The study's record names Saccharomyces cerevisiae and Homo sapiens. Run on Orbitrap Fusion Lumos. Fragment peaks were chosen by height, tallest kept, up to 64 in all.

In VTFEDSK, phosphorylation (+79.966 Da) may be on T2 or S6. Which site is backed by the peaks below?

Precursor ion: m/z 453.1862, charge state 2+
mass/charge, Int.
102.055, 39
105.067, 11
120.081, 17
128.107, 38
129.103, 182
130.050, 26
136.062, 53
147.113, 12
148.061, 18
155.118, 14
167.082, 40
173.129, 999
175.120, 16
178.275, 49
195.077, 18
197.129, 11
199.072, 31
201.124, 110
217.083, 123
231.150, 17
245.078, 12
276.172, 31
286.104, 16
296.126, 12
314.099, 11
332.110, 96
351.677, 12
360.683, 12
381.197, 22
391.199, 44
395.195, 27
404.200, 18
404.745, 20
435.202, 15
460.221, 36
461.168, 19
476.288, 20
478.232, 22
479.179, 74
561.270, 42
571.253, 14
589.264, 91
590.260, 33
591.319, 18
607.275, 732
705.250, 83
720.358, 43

The residue carrying it is S6: VTFEDS(+79.97)K. b2 at 201.124, y2 at 314.099 and y5 at 705.250 can be explained by S6 but not by T2.

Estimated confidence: 99%
Explained peaks: 102.06 [imm(E)], 120.08 [imm(F)], 129.10 [y1-H2O], 147.11 [y1], 173.13 [a2], 201.12 [b2], 217.08 [int ED-CO], 245.08 [int ED], 314.10 [y2], 404.20 [precursor-H3PO4++], 460.22 [y4-H3PO4], 607.28 [y5-H3PO4], 705.25 [y5]